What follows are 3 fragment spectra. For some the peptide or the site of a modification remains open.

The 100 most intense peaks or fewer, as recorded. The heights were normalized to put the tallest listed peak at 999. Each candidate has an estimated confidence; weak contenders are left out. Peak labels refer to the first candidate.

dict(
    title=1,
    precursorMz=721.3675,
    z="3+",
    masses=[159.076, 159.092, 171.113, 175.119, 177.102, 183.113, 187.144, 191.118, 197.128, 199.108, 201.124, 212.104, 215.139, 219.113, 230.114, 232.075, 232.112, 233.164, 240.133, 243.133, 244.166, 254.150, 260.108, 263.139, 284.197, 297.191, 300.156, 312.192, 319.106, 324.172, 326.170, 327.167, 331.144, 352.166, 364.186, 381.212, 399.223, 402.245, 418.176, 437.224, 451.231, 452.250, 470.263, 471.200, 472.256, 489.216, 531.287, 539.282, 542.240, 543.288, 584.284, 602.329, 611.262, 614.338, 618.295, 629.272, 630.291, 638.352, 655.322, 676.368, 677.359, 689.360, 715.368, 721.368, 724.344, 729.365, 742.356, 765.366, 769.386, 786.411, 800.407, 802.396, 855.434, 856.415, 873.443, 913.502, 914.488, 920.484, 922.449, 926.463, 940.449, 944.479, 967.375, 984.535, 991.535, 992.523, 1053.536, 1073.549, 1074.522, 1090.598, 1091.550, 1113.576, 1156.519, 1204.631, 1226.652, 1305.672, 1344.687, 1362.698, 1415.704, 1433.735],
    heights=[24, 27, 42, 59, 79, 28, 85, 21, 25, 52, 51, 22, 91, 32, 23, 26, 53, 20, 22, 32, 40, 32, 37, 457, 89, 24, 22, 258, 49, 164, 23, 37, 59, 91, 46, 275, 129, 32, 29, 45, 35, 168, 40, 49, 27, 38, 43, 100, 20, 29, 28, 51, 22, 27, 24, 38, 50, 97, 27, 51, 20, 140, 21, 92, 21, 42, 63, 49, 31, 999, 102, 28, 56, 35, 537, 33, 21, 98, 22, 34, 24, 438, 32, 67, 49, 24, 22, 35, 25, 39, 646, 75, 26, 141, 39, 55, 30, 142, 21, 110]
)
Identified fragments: [(786.41, "y7"), (1091.55, "y10"), (873.44, "y8"), (944.48, "y9"), (381.21, "b4-H2O"), (312.19, "b3"), (452.25, "b5-H2O"), (1362.70, "y13"), (1204.63, "y11"), (689.36, "y6"), (399.22, "b4"), (1433.74, "y14"), (721.37, "parent^3+"), (215.14, "int(TI)"), (284.20, "a3"), (187.14, "int(TI-CO)"), (331.14, "int(AC[Carbamidomethyl]V)"), (175.12, "y1"), (855.43, "y8-H2O"), (1305.67, "y12"), (232.11, "int(C[Carbamidomethyl]V-CO)"), (199.11, "b2"), (201.12, "int(LS)"), (602.33, "y5"), (630.29, "b6"), (319.11, "int(SAC[Carbamidomethyl])"), (437.22, "y8^2+"), (531.29, "y4"), (729.37, "b7"), (171.11, "a2"), (470.26, "b5"), (260.11, "int(C[Carbamidomethyl]V)"), (1073.55, "y10-H2O"), (856.42, "y8-NH3"), (926.46, "y9-H2O"), (402.25, "y3"), (219.11, "int(FA)"), (769.39, "y7-NH3"), (1344.69, "y13-H2O"), (418.18, "int(SAC[Carbamidomethyl]V)"), (183.11, "int(LS-H2O)"), (232.08, "int(AC[Carbamidomethyl])"), (197.13, "int(TI-H2O)"), (1074.52, "y10-NH3"), (940.45, "b10-H2O"), (159.08, "int(SA)"), (230.11, "int(AGT)"), (212.10, "int(AGT-H2O)"), (1053.54, "b11-H2O"), (715.37, "parent-H2O^3+"), (191.12, "int(FA-CO)")]
Proposed peptide: [Formyl]-GLLSAC[Carbamidomethyl]VAGTIFASPSAEQVR
Estimated confidence: leaning
Other contenders: GLLS[Formyl]AC[Carbamidomethyl]VAGTIFASPSAEQVR (doubtful)
Localization is not certain.
Species: Sordaria macrospora

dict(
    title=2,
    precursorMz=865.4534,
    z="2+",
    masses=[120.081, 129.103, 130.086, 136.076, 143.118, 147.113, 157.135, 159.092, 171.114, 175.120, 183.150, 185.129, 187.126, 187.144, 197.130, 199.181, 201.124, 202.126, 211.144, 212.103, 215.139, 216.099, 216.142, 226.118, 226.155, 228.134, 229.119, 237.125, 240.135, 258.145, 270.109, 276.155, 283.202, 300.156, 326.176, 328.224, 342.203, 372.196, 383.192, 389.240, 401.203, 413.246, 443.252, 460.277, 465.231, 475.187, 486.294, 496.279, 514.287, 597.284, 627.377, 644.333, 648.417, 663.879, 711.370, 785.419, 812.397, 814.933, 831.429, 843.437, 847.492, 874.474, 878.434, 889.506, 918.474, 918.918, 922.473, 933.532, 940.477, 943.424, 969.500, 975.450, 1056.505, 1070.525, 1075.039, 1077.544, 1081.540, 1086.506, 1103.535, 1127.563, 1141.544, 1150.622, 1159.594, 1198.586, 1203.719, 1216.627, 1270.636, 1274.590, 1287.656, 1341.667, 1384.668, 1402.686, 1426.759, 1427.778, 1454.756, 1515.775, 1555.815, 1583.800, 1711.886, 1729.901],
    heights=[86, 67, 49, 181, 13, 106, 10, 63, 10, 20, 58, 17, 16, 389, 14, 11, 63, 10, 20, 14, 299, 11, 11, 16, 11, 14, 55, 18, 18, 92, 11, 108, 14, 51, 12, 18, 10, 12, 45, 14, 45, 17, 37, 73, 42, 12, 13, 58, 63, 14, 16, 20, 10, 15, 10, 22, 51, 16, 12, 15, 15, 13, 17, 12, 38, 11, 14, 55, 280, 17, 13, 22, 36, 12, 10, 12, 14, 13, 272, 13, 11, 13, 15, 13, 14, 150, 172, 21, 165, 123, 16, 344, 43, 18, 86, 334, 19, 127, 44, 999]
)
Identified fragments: [(1729.90, "parent"), (187.14, "a2"), (1402.69, "y12"), (1515.78, "y13"), (215.14, "b2"), (940.48, "y8"), (1103.54, "y9"), (136.08, "imm(Y)"), (1270.64, "b11"), (1287.66, "y11"), (1216.63, "y10"), (1583.80, "b14"), (1341.67, "b12"), (276.16, "y2"), (147.11, "y1"), (258.15, "y2-H2O"), (120.08, "imm(F)"), (1454.76, "b13"), (460.28, "y4"), (129.10, "y1-H2O"), (514.29, "b5"), (201.12, "int(ID-CO)"), (496.28, "b5-H2O"), (229.12, "int(ID)"), (300.16, "int(IDA)"), (130.09, "y1-NH3"), (1426.76, "a13"), (443.25, "b4"), (644.33, "y11^2+"), (328.22, "b3"), (185.13, "int(AL)"), (814.93, "y14^2+"), (1384.67, "y12-H2O"), (627.38, "b6"), (922.47, "y8-H2O"), (597.28, "y5"), (197.13, "b2-H2O"), (389.24, "y3"), (486.29, "a5"), (1086.51, "y9-NH3"), (216.14, "b2 isotope"), (157.14, "int(AL-CO)"), (202.13, "int(ID-CO) isotope"), (342.20, "int(LID)")]
Proposed peptide: TLIDALYPFVDALEK with a sodium ion in place of a proton (+21.982 Da); the site is not settled
Estimated confidence: fairly confident
Species: Sordaria macrospora

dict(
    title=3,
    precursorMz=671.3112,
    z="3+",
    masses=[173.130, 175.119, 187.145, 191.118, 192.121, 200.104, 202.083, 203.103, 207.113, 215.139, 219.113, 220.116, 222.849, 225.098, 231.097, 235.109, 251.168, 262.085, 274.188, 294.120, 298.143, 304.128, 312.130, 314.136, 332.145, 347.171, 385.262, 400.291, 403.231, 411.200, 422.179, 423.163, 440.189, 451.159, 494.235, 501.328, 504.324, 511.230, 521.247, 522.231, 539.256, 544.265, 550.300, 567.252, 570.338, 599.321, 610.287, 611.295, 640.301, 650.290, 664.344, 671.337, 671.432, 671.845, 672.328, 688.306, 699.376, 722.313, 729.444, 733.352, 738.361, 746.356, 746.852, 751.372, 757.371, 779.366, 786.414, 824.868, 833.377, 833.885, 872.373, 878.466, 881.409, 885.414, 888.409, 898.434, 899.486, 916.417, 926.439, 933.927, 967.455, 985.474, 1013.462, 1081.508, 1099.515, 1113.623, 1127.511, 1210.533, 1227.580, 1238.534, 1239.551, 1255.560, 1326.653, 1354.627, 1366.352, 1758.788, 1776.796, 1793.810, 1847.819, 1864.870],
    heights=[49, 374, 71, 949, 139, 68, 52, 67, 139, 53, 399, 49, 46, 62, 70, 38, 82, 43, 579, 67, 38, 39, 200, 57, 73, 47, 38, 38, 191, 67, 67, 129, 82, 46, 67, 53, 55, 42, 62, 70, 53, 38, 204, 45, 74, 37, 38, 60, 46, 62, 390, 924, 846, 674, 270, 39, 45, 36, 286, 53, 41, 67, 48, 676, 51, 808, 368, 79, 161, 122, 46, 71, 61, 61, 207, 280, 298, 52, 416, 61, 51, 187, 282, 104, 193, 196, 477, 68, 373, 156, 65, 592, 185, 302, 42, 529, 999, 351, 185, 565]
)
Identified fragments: [(1776.80, "y15-NH3"), (191.12, "a2"), (751.37, "y6"), (1255.56, "y10"), (274.19, "y2"), (1864.87, "y16"), (1127.51, "y9"), (219.11, "b2"), (664.34, "y5"), (175.12, "y1"), (1793.81, "y15"), (1354.63, "y11"), (1013.46, "y8"), (898.43, "y7"), (888.41, "y15-H2O^2+"), (550.30, "y4"), (312.13, "int(SSH)"), (403.23, "y3"), (1847.82, "y16-NH3"), (833.38, "y14^2+"), (1238.53, "y10-NH3"), (207.11, "int(FS-CO)"), (192.12, "a2 isotope"), (833.89, "y14^2+ isotope"), (440.19, "int(QSSH)"), (824.87, "y14-NH3^2+"), (200.10, "int(AQ)"), (294.12, "int(SSH-H2O)"), (411.20, "int(SSHV)"), (746.36, "y12^2+"), (225.10, "int(SH)"), (885.41, "b8"), (881.41, "y7-NH3"), (733.35, "y6-H2O"), (202.08, "int(SN)"), (757.37, "b7"), (220.12, "b2 isotope"), (746.85, "y12^2+ isotope"), (347.17, "b3"), (235.11, "int(FS)")]
Proposed peptide: FAQSSHVQNS[Formyl]FSNFEVR
Estimated confidence: tentative
Other contenders: FAQSSHVQNSFS[Formyl]NFEVR (doubtful)
Localization is not certain.

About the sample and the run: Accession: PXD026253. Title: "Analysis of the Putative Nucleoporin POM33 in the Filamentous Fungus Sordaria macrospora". The biological material was derived from Sordaria macrospora. Digestion of the proteins employed trypsin. Measurements were performed with Q Exactive HF as the instrument. Note that fragments of known charge are reported as if singly charged.